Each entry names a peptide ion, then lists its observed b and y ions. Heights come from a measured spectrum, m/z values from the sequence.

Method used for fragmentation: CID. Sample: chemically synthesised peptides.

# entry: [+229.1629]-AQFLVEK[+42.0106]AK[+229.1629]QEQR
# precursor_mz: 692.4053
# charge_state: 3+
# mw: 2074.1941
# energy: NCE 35
m/z|Relative intensity|ion
301.207|10|b1
303.178|25|y2
429.266|13|b2
432.220|3|y3
459.272|2|y5^2
494.790|2|y6^2
544.321|1|b7^2
560.279|5|y4
576.334|28|b3
579.843|43|y7^2
644.365|8|y8^2
750.441|12|y10^2
758.469|26|b9^2
788.487|16|b5
822.498|9|b10^2
823.975|8|y11^2
887.019|100|b11^2
888.004|40|y12^2
917.537|23|y5
951.048|17|b12^2
988.574|6|y6
1087.635|4|b7
1158.672|6|b8
1287.722|3|y8
1386.790|1|y9

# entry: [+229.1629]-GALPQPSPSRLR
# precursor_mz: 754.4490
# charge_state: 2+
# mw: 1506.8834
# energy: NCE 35
m/z|Relative intensity|ion
287.192|15|b1
288.203|6|y2
358.229|54|b2
406.741|4|y7^2
444.304|7|y3
470.770|4|y8^2
471.313|100|b3
519.296|11|y9^2
531.336|2|y4
568.366|6|b4
575.838|17|y10^2
610.851|15|b10^2
611.357|22|y11^2
628.389|13|y5
667.393|46|b11^2
696.424|56|b5
715.421|17|y6
812.474|26|y7
880.509|17|b7
940.532|2|y8
977.562|13|b8
1037.585|54|y9
1150.669|6|y10
1220.695|7|b10
1221.706|9|y11
1333.779|30|b11

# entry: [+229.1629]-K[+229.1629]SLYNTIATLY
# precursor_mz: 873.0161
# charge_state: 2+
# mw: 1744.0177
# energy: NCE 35
m/z|Relative intensity|ion
532.829|6|b5^2
583.353|25|b6^2
587.428|1|b1
639.895|44|b7^2
674.460|10|b2
675.413|63|b8^2
725.937|100|b9^2
782.479|30|b10^2
787.544|2|b3
950.608|3|b4
1064.651|3|b5
1165.698|3|b6
1278.782|7|b7
1349.819|6|b8
1450.867|1|b9

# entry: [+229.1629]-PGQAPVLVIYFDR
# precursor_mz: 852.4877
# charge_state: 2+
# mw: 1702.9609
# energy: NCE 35
m/z|Relative intensity|ion
384.244|13|b2
437.214|3|y3
512.303|60|b3
561.321|1|y9^2
583.340|57|b4
600.278|13|y4
660.869|1|y11^2
680.393|4|b5
689.380|1|y12^2
713.362|16|y5
779.461|36|b6
812.430|13|y6
892.545|48|b7
925.514|9|y7
991.614|56|b8
1024.583|3|y8
1104.698|41|b9
1121.635|100|y9
1192.672|41|y10
1267.761|13|b10
1320.731|9|y11
1377.753|11|y12
1414.830|4|b11
1529.857|53|b12